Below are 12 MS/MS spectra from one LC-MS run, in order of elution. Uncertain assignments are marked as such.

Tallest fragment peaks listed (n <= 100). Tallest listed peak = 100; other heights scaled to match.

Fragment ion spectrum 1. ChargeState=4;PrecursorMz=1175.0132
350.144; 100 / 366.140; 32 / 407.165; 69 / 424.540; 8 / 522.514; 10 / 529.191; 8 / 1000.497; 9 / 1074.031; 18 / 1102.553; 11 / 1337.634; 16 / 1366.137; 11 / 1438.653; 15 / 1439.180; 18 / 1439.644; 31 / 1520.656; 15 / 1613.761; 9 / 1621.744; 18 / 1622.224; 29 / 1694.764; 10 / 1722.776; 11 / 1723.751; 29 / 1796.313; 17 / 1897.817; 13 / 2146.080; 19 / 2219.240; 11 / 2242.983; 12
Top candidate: no reliable match

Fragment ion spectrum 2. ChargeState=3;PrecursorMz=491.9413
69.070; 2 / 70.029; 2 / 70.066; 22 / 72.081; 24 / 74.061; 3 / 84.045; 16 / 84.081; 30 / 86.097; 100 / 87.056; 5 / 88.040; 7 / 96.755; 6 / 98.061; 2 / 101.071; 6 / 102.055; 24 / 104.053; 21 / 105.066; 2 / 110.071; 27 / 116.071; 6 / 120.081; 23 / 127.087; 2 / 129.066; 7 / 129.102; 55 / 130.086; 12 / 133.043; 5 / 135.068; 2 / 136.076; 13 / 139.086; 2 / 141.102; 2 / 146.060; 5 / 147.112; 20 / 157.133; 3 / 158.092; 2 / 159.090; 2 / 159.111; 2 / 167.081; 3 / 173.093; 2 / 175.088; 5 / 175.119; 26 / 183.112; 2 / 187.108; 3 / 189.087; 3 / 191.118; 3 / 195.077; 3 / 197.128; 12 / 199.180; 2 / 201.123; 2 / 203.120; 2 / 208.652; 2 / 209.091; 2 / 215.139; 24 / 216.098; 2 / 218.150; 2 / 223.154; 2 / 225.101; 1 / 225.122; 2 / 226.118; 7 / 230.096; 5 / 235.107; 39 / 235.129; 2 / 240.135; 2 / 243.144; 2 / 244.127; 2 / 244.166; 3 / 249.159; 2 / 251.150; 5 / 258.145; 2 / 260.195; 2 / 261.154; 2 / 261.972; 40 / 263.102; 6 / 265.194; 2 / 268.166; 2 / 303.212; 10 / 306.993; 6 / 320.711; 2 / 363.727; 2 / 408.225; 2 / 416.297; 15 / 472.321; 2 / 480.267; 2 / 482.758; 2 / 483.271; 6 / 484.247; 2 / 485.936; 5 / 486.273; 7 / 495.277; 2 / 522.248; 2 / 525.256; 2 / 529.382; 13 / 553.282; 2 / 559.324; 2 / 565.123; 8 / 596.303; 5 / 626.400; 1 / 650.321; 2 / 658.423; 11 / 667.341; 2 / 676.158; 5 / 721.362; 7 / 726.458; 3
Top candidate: EINKEAMEIIKR - 95%
Stretches of unproven order: E1-N3, E5-M7
Fragment matches: Imm-E-H2O 84.045 | Imm-K-NH3 84.081 | Imm-L/I 86.097 | Imm-N 87.056 | a1 102.055 | Imm-M 104.053 | y1-NH3 158.092 | y1 175.119 | y3++ 208.652 | a2 215.139 | b2-H2O 225.122 | y4++ 265.194 | y2 303.212 | y5-H2O++ 320.711 | y3 416.297 | parent-H2O+++ 485.936 | parent-NH3+++ 486.273 | y8++ 495.277 | y4 529.382 | y9++ 559.324 | b5-H2O 596.303 | y5 658.423 | b6-H2O 667.341

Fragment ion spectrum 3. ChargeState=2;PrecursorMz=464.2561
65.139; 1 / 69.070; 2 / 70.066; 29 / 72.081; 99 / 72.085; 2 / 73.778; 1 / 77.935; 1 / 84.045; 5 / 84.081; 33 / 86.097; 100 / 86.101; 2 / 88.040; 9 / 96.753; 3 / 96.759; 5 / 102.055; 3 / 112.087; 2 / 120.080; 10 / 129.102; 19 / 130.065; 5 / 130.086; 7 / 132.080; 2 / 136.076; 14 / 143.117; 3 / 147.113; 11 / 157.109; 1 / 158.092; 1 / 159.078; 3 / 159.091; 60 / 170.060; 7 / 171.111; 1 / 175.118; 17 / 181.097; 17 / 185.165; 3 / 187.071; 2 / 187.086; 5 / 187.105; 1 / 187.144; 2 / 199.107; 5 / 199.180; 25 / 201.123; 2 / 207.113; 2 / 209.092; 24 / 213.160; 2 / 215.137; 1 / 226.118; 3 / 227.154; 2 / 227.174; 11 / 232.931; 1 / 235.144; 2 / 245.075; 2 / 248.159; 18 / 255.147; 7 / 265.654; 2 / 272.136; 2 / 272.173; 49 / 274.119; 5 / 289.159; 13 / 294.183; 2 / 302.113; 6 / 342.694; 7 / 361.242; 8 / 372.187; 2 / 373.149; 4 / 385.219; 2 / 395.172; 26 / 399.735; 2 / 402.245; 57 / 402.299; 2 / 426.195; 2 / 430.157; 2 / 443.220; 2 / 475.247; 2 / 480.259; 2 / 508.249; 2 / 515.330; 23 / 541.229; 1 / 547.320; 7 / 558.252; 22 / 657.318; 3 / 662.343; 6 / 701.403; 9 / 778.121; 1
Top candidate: EPWILNR - 95%
Stretches of unproven order: none
Fragment matches: Imm-P 70.066 | Imm-E-H2O 84.045 | Imm-L/I 86.097 | a1 102.055 | Imm-R-NH3 112.087 | y1-H2O 157.109 | y1-NH3 158.092 | Imm-W 159.091 | y1 175.118 | a2 199.107 | int. IL-CO 199.180 | b2-H2O 209.092 | int. IL 227.174 | y2-NH3 272.136 | y2 289.159 | y5-NH3++ 342.694 | y3-NH3 385.219 | b3-H2O 395.172 | y6++ 399.735 | y3 402.245 | b4-H2O 508.249 | y4 515.330 | y5 701.403

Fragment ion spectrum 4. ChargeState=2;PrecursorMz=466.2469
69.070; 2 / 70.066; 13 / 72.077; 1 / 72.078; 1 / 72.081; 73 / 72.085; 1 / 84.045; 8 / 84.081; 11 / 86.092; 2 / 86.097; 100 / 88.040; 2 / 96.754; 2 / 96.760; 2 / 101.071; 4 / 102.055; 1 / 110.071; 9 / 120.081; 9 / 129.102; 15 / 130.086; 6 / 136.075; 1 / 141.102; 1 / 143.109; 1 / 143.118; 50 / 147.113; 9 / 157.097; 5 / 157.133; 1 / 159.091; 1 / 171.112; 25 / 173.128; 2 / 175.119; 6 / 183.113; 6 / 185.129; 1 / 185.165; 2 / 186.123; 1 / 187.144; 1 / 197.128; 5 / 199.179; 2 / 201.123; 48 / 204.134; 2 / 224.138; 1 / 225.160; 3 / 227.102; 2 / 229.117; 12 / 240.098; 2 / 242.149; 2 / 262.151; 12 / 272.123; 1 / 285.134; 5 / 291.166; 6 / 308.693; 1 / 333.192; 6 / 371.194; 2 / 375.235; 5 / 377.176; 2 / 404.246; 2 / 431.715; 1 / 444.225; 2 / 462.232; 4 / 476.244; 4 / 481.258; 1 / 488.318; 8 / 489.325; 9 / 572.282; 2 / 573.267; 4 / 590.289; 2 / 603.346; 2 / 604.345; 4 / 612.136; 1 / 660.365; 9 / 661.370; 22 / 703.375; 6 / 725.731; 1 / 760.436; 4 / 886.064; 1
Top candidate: DLIQEWK - 85%
Stretches of unproven order: D1-L2
Fragment matches: Imm-E-H2O 84.045 | Imm-K-NH3 84.081 | Imm-L/I 86.097 | a1 88.040 | Imm-Q 101.071 | Imm-E 102.055 | y1-H2O 129.102 | y1-NH3 130.086 | y1 147.113 | Imm-W 159.091 | a2 201.123 | b2 229.117 | y2 333.192 | int. IQE 371.194 | y3-H2O 444.225 | y3 462.232 | y4-H2O 572.282 | y4-NH3 573.267 | y4 590.289 | y5 703.375
Likely interfering peptide: GLVGDIISR, charge 2, m/z 465.27; its peaks: b2 171.112 | y1 175.119 | y2 262.151 | y3 375.235 | y4 488.318 | y5 603.346 | y6 660.365

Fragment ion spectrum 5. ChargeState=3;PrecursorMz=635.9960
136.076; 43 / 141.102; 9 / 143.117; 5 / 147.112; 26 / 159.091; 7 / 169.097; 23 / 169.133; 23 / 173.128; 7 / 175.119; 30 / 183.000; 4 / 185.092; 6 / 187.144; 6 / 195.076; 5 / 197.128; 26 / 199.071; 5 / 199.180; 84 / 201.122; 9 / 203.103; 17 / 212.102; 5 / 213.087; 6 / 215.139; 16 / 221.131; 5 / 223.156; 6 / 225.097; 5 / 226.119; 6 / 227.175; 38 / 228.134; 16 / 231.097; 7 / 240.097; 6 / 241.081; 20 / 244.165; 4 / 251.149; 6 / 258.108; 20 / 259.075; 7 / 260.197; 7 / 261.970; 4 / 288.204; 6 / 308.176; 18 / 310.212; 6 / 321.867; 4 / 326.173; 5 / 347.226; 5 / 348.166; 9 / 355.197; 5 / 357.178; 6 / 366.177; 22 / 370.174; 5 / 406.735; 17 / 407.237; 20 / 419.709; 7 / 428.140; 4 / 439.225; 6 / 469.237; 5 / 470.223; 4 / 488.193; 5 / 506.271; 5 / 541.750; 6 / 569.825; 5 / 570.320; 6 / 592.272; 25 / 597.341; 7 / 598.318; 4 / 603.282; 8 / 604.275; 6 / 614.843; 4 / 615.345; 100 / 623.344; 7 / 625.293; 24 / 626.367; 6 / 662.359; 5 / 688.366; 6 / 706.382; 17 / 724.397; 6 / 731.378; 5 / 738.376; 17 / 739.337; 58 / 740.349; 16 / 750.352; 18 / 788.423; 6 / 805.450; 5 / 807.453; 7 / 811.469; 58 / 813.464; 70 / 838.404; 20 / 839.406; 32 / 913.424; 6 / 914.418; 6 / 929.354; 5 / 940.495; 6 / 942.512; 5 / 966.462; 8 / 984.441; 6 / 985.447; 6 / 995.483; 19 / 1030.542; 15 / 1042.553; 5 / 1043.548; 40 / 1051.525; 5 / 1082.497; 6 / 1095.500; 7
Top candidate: no reliable match

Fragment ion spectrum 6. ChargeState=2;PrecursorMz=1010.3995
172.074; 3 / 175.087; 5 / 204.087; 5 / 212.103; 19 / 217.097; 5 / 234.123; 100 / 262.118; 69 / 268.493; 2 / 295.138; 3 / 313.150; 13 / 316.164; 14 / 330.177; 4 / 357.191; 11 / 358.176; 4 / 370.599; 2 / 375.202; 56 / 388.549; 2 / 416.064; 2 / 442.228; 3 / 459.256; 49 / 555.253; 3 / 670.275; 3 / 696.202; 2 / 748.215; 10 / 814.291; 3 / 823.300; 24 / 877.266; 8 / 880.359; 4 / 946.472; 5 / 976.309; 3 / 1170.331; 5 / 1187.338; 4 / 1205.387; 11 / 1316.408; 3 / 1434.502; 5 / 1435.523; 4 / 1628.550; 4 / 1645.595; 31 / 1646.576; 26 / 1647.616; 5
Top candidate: no reliable match

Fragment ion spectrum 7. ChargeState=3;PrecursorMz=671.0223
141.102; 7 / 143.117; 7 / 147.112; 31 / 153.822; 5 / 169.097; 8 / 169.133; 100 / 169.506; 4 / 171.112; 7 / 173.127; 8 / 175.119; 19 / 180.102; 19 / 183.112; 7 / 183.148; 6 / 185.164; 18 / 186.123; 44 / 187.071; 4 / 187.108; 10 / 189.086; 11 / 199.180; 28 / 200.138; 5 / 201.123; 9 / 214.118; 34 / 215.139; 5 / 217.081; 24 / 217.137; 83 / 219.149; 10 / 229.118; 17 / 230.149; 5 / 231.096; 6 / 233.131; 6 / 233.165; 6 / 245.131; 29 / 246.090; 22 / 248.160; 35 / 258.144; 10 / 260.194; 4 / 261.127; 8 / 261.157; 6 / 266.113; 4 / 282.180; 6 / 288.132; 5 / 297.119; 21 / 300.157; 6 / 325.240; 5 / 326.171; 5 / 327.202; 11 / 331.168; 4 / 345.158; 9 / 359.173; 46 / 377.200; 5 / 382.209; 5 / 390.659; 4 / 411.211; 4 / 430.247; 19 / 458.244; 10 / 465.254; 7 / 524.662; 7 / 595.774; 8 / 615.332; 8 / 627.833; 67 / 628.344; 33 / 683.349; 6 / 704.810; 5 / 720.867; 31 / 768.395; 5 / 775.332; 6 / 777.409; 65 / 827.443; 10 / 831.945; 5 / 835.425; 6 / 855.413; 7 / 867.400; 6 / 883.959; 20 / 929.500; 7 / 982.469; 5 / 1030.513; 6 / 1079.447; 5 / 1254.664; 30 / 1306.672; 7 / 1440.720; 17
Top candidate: none found

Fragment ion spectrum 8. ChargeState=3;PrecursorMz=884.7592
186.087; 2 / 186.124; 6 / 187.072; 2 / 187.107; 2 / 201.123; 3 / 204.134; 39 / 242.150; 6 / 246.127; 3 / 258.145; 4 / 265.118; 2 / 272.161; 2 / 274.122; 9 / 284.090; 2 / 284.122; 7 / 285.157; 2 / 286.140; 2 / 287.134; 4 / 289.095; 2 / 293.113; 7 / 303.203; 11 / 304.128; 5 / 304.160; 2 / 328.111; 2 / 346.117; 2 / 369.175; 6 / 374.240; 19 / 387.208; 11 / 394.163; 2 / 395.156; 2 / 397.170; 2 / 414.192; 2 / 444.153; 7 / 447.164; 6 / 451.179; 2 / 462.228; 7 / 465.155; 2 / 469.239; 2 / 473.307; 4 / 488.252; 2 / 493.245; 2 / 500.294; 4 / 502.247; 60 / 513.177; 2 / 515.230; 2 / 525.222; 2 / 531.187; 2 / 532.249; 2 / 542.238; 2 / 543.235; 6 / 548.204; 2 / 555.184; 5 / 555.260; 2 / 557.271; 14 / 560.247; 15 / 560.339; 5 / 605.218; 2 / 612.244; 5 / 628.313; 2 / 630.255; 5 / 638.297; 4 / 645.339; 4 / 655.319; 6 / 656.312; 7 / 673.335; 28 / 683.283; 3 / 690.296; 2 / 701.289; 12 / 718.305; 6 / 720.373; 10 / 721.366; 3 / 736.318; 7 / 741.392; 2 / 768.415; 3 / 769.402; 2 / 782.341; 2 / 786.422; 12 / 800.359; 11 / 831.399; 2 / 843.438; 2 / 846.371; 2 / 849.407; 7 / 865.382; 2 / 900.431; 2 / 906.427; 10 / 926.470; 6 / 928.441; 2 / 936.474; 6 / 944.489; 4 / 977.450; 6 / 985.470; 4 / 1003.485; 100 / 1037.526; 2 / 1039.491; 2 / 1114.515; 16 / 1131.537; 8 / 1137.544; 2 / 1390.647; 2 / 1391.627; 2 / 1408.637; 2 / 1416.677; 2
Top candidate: no reliable match

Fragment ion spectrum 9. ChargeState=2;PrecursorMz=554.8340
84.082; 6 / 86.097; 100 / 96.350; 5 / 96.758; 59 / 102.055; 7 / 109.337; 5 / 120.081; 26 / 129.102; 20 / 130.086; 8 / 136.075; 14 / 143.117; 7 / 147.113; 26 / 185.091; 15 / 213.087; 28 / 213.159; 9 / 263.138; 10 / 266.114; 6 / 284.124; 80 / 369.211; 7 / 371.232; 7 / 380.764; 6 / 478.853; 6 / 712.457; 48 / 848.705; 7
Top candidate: DPALPLLELK - 85%
Stretches of unproven order: D1-P2, P5-L9
Fragment matches: Imm-K-NH3 84.082 | Imm-L/I 86.097 | Imm-E 102.055 | y1-H2O 129.102 | y1-NH3 130.086 | y1 147.113 | a2 185.091 | b2 213.087 | b3-H2O 266.114 | b3 284.124 | y3-H2O 371.232 | y6 712.457

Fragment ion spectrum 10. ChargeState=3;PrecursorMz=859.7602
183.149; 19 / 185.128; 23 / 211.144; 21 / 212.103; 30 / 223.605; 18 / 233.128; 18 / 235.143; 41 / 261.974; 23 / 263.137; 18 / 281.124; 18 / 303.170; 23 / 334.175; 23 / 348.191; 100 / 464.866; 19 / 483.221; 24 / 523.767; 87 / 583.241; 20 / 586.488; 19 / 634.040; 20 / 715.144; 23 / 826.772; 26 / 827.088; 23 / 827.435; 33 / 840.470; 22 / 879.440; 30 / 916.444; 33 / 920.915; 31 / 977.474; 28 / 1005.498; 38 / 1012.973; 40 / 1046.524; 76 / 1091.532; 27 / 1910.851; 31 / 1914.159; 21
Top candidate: unknown

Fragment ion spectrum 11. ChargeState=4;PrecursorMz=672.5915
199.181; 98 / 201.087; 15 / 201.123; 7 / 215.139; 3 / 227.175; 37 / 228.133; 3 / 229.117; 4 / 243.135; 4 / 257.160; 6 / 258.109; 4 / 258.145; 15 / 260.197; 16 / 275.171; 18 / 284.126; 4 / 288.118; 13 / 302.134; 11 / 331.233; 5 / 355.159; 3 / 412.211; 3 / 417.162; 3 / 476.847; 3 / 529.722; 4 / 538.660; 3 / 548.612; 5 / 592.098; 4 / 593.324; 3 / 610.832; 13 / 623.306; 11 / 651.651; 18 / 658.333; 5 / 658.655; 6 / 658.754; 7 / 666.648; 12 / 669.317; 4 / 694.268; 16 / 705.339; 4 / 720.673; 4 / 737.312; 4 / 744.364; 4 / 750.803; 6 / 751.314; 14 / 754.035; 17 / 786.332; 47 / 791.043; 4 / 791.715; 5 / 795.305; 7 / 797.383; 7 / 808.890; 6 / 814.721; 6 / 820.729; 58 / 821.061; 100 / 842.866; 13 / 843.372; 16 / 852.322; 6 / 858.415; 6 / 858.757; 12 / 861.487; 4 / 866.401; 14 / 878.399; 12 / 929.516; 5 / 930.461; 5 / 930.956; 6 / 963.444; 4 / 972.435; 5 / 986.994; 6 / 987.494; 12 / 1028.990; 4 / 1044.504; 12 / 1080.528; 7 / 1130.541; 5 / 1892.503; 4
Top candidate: unassigned

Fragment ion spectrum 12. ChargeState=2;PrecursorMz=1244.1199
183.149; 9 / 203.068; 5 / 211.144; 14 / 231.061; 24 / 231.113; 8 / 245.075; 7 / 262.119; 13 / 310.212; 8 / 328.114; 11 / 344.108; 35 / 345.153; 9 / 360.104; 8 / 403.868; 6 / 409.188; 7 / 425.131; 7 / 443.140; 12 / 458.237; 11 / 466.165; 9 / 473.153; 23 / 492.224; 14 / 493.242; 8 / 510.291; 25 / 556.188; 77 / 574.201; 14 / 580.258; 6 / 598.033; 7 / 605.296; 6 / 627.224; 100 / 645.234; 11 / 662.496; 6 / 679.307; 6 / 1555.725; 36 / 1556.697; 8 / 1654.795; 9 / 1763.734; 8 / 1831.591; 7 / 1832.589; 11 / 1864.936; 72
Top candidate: FNFTLPIVGDIFEAVEYVEER - 90%
Stretches of unproven order: F1-N2, T4-L5, P6-I7, G9-R21
Fragment matches: b2 262.119 | int. PIV 310.212 | b3 409.188 | b4-H2O 492.224 | y13 1555.725 | y14 1654.795 | y16 1864.936

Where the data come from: Taxonomy: Trichoplax sp. H2. Protein digestion was performed with trypsin. Fragmentation by HCD; spectra measured on Q Exactive.